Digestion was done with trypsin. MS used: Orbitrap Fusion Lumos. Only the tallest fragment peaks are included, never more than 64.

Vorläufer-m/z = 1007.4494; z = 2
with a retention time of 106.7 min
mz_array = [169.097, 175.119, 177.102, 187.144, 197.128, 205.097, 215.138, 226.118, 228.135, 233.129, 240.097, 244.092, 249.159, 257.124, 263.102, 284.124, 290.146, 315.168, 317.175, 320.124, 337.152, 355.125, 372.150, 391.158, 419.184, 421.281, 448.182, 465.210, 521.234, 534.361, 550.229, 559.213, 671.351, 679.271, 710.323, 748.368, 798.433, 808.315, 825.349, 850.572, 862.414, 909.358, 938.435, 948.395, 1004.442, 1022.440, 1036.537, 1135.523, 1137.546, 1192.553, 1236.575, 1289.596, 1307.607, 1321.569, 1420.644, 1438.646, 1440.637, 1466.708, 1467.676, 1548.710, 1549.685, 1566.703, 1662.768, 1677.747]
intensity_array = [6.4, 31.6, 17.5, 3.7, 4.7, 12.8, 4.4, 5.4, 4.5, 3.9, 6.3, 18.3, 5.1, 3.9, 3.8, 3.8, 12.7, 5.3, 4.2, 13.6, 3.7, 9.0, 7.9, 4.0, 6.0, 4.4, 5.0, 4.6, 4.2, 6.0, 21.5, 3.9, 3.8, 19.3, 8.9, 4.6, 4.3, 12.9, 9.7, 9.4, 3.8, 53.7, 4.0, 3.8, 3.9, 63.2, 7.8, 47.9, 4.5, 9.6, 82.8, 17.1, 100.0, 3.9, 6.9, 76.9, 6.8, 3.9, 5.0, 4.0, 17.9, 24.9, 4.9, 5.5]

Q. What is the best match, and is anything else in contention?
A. GFDQQMATLLTEEMEDR
Probability correct: 0.99

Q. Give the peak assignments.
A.
175.119 y1
177.102 a2
187.144 int(TL-CO)
197.128 int(TL-H2O)
205.097 b2
215.138 int(TL)
244.092 int(DQ)
257.124 int(QQ)
263.102 int(FD)
290.146 y2
320.124 b3
372.150 int(DQQ)
391.158 int(FDQ)
419.184 y3
448.182 b4
550.229 y4
559.213 b5-NH3
679.271 y5
808.315 y6
909.358 y7
1004.442 y8-H2O
1022.440 y8
1135.523 y9
1236.575 y10
1289.596 y11-H2O
1307.607 y11
1420.644 y12-H2O
1438.646 y12
1548.710 y13-H2O
1549.685 y13-NH3
1566.703 y13
1677.747 y14-NH3

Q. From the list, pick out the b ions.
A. b2, b3 and b4.

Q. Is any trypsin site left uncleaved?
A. No, none.

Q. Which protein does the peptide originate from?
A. FAD/NAD(P)-binding domain-containing protein (g.30873, A0A1B6EML9, Cuerna arida), residues 259 to 275 (shared; other genes: 1).